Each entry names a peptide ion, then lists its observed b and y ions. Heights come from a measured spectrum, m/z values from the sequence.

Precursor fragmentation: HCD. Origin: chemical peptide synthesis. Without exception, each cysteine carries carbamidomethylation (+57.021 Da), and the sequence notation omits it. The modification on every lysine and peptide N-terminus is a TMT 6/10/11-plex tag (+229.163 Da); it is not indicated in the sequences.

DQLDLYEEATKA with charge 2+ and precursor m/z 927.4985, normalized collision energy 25
(345.20, 35.01) (b1);(447.31, 18.99) (y2);(473.26, 20.00) (b2);(548.36, 15.00) (y3);(586.34, 23.00) (b3)
(619.40, 29.00) (y4);(701.37, 83.98) (b4);(748.44, 22.00) (y5);(814.45, 25.00) (b5);(877.48, 23.00) (y6)
(882.97, 100.00) (b11²⁺);(977.51, 17.00) (b6);(1040.55, 20.00) (y7);(1106.56, 13.00) (b7);(1153.63, 50.00) (y8)
(1235.60, 14.00) (b8);(1268.66, 15.00) (y9);(1306.64, 7.00) (b9);(1381.74, 9.00) (y10)

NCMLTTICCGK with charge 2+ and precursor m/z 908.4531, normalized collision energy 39
(344.21, 62.01) (b1);(376.28, 100.00) (y1);(433.30, 79.00) (y2);(504.24, 52.98) (b2);(593.33, 29.00) (y3)
(635.28, 60.01) (b3);(748.37, 52.00) (b4);(753.36, 60.01) (y4);(849.42, 46.00) (b5);(866.44, 32.01) (y5)
(950.46, 41.99) (b6);(967.49, 34.01) (y6);(1068.54, 31.01) (y7);(1181.62, 21.00) (y8)

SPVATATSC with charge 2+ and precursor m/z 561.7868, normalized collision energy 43
(179.05, 100.00) (y1);(266.08, 38.99) (y2);(317.20, 52.00) (b1);(414.26, 5.00) (b2);(513.32, 56.01) (b3)
(584.36, 62.99) (b4);(685.41, 36.01) (b5);(756.45, 11.00) (b6);(857.49, 3.00) (b7)

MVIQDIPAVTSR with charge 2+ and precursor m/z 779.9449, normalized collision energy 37
(175.12, 22.64) (y1);(262.15, 5.66) (y2);(361.21, 67.92) (b1);(363.20, 7.55) (y3);(460.28, 60.40) (b2)
(462.27, 5.66) (y4);(533.30, 1.89) (y5);(573.36, 30.20) (b3);(630.36, 33.96) (y6);(701.42, 13.21) (b4)
(743.44, 100.00) (y7);(816.45, 98.10) (b5);(858.47, 15.10) (y8);(929.53, 33.96) (b6);(986.53, 24.52) (y9)
(1026.59, 1.89) (b7);(1097.62, 7.55) (b8);(1099.61, 28.30) (y10);(1196.69, 1.89) (b9);(1198.68, 22.64) (y11)

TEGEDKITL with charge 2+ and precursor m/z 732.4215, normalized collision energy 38
(233.15, 4.00) (y2);(331.22, 30.00) (b1);(460.26, 36.01) (b2);(517.28, 6.00) (b3);(559.81, 68.99) (b6²⁺)
(616.35, 49.00) (b7²⁺);(646.32, 22.00) (b4);(666.87, 35.01) (b8²⁺);(703.49, 73.00) (y4);(761.35, 100.00) (b5)
(818.52, 13.00) (y5);(947.56, 3.00) (y6);(1004.58, 22.00) (y7);(1133.63, 18.99) (y8)